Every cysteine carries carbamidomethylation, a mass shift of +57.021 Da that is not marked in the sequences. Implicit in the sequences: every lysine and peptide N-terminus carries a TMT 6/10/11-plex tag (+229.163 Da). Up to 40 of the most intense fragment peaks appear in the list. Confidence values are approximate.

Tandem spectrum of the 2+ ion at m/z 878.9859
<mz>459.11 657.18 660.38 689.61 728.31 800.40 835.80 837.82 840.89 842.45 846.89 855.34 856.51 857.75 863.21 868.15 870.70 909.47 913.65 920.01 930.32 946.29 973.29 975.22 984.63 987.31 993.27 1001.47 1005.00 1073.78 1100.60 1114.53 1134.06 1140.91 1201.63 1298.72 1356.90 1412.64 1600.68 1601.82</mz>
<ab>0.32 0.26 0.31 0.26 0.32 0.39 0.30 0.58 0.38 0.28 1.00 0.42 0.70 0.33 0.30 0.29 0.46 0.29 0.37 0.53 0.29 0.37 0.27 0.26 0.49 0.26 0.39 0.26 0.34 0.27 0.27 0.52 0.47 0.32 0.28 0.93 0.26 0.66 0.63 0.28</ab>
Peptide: DNPTAQQIMQLLR [99%]
Elemental formula: C72[13C]4H130N21[15N]O23S
Monoisotopic mass: 1755.9504 Da
Precursor error: +3.9 ppm
Share of listed intensity explained: 30%
Bonds covered: 9 of 12
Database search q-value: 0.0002
Organism: Homo sapiens
Fragment ions: 459.11 b2 | 657.18 b4 | 660.38 y5 | 728.31 b5 | 856.51 b6 | 984.63 b7 | 1100.60 y9 | 1201.63 y10 | 1298.72 y11 | 1356.90 b10 | 1412.64 y12

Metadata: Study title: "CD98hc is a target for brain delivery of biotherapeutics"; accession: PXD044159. Sample: Homo sapiens. The digesting enzyme was trypsin. Fragmentation was carried out by CID, with Orbitrap Fusion as the instrument. MS2 resolution: low (0.5 m/z tolerance).